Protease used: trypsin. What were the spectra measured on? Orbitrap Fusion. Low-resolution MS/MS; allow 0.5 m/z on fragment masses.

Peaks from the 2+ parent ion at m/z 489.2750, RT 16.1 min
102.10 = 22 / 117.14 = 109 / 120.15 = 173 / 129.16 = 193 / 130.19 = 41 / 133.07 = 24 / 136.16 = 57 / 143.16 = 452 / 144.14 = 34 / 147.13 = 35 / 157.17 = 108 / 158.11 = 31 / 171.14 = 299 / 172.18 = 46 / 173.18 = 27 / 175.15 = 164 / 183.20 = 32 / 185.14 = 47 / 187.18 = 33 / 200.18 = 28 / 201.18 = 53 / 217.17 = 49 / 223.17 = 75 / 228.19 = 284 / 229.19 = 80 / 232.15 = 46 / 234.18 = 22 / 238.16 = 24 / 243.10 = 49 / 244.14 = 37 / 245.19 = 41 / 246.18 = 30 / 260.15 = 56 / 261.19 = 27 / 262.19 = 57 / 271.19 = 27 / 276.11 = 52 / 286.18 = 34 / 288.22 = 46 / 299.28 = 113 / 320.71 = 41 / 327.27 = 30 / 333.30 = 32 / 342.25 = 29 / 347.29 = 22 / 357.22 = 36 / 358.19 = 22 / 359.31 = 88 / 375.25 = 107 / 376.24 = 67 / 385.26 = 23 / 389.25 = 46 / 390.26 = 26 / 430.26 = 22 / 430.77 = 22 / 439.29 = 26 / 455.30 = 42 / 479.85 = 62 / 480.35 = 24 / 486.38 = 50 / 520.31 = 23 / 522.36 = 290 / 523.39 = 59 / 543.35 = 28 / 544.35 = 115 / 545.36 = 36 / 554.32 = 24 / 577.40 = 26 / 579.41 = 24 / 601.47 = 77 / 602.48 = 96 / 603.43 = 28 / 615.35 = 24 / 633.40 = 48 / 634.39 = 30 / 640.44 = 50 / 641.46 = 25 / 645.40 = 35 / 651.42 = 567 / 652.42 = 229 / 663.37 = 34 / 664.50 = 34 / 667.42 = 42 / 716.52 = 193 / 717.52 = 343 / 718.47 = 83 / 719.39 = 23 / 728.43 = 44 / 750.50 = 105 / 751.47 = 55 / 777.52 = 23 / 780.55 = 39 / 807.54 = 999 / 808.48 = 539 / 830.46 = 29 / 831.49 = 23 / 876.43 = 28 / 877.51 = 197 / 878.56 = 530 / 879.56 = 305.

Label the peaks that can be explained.
ion	m/z
y1	175.15
y2	288.22
y3	359.31
y4	522.36
y5	651.42
y6	750.50
y7	807.54
y8	878.56
b2	171.14
b3	228.19
b4	327.27
y1-18	157.17
y2-17	271.19
y3-17	342.25
y5-18	633.40
a2	143.16
a3	200.18
a4	299.28
imm(Y)	136.16
y4 isotope	523.39
y5 isotope	652.42
y6 isotope	751.47
y7 isotope	808.48
y8 isotope	879.56

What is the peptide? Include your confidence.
{"VAGVEYAIR": "99%"}

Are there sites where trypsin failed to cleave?
None were missed.

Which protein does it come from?
Aminotransferase (Nmar_0177, A9A1V2), residues 7 to 15.